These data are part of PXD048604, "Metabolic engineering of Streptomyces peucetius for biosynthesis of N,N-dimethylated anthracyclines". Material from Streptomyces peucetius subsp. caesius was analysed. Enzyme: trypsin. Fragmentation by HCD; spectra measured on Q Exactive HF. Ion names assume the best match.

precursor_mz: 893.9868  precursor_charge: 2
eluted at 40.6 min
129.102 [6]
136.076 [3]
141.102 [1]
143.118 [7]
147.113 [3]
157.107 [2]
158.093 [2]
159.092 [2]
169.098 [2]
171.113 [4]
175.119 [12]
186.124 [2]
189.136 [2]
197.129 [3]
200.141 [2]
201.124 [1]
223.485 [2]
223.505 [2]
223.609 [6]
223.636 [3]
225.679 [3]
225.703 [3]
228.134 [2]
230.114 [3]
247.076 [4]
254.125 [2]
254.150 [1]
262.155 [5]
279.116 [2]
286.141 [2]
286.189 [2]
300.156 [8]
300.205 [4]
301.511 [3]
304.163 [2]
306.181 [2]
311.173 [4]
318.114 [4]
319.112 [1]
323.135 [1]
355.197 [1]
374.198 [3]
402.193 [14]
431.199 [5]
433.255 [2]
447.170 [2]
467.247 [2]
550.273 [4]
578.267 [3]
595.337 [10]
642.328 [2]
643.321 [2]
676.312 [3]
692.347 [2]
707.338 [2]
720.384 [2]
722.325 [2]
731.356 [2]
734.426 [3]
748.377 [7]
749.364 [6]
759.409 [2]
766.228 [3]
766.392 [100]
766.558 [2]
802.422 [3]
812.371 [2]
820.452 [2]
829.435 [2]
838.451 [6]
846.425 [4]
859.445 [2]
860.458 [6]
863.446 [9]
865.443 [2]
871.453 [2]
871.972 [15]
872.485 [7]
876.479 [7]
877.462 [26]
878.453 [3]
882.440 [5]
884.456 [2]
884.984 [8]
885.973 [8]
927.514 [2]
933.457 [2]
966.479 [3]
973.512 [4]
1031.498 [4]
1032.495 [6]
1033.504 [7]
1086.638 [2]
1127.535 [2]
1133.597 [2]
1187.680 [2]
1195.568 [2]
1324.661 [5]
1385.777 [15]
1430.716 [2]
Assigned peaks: 157.107 is y1-H2O, 158.093 is y1-NH3, 175.119 is y1, 374.198 is a3, 402.193 is b3, 759.409 is y8, 860.458 is y9, 884.984 is precursor-H2O 2+, 927.514 is b8, 1086.638 is y11, 1187.680 is y12, 1385.777 is y14
Candidate sequences: {"MNRPTTLITGATQGLGR": "90%"}
PTMs: none | Chemical formula: C74H131N25O24S | Monoisotopic mass: 1785.9520 Da | Error: +4.0 ppm | Intensity explained: 14% | Bonds covered: 6 of 16 | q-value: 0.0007 | Order taken from the database: M1-R3, P4-T5, G10-G16